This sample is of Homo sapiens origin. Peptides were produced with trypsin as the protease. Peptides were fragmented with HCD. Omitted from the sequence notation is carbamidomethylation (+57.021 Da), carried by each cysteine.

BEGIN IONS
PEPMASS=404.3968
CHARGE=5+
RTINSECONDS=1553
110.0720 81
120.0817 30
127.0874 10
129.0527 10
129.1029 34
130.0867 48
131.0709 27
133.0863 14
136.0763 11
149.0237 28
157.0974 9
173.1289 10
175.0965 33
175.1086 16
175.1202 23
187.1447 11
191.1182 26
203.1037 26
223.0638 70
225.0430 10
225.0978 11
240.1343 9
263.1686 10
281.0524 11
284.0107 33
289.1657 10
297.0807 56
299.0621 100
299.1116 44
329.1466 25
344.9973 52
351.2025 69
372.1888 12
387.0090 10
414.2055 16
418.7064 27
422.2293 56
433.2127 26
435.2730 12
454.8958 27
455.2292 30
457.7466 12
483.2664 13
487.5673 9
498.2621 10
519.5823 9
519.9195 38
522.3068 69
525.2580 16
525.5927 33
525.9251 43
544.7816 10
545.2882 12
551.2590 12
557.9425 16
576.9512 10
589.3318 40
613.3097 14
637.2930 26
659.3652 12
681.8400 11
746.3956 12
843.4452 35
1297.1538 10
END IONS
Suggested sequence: TTSGPPN(deam)HHSSAPSHSLFR, near certain, 98%
Error: +3.7 ppm
Explained intensity: 38%
Bonds covered: 14 of 18
Protein's organism: Homo sapiens
Order not shown by the fragments: P6-N7, L17-F18
Fragment ions: 110.0720 [imm(H)]; 120.0817 [imm(F)]; 175.1086 [a(2)+]; 175.1202 [y(1)+]; 203.1037 [b(2)+]; 329.1466 [b(4)-H2O+]; 422.2293 [y(7)++]; 435.2730 [y(3)+]; 454.8958 [y(12)+++]; 455.2292 [y(12)+++ isotope]; 457.7466 [y(8)++]; 522.3068 [y(4)+]; 525.5927 [y(14)+++]; 525.9251 [y(14)+++ isotope]; 544.7816 [y(10)++]; 545.2882 [y(10)++ isotope]; 557.9425 [y(15)+++]; 576.9512 [y(16)+++]; 613.3097 [y(11)++]; 659.3652 [y(5)+]; 681.8400 [y(12)++]; 746.3956 [y(6)+]; 843.4452 [y(7)+]